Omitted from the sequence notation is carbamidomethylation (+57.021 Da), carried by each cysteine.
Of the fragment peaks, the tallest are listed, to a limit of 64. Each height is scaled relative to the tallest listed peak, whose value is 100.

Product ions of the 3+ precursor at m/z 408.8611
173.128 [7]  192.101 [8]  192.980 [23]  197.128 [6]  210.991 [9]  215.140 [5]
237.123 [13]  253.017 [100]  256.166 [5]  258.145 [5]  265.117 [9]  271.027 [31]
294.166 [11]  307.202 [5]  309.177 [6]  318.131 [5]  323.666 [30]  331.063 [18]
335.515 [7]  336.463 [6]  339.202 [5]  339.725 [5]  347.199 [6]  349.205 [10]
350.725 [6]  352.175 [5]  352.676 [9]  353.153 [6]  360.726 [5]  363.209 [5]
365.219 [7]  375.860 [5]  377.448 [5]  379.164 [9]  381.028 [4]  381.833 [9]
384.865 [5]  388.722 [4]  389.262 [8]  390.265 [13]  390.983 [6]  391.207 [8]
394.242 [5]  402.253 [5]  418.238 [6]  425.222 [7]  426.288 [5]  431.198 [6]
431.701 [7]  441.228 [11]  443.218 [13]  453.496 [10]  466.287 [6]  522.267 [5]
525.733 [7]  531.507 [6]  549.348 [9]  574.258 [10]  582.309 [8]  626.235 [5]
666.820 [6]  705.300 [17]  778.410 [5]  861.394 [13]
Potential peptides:
1. YTVGVMMMHR	90%
Mods: none
Chemical formula: C52H85N15O13S3
Theoretical neutral mass: 1223.5613 Da
Matched intensity: 17%
Bonds covered: 6 of 9
Measured neutral mass: 1223.561 Da
Fragment assignments: 705.30 -> y5, 443.22 -> y3, 237.12 -> a2, 861.39 -> y7, 294.17 -> y2-H2O, 574.26 -> y4, 265.12 -> b2, 525.73 -> b9(2+), 431.20 -> y7(2+), 353.15 -> y5(2+)

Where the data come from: Sample origin: Homo sapiens. Sample conditions: treatment: vehicle (DMSO). Proteolysis: trypsin. Note that the data were acquired on Orbitrap Fusion Lumos with HCD fragmentation.